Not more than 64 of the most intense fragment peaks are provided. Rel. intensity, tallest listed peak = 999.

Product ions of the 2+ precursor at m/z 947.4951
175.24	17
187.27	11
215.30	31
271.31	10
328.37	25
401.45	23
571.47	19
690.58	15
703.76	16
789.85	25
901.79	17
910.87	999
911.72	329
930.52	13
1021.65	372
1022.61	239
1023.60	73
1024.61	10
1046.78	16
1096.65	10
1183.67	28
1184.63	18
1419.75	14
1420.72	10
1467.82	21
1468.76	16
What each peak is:
1183.67: y10
1467.82: y13 +GNI
215.30: b2 +TL
328.37: b3 +L
187.27: a2
1184.63: y10 iso1
1468.76: y13 iso1
Plausible peptides: {"TLLVGNISSNVEDYELK": "90%"}
Modified residues: none; Calculated monoisotopic mass: 1892.9731 Da; Error: +1.3 ppm; Share of listed intensity explained: 6%; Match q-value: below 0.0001; Measured neutral mass: 1892.976 Da

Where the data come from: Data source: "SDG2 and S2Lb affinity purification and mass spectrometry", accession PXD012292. Sampled organism(s): Arabidopsis thaliana. The sample: material: seedlings; time: 10 days old. Peptides were generated by digestion with trypsin. The experiment used Orbitrap Fusion as its mass spectrometer. Expect fragment mass errors of up to 0.5 m/z.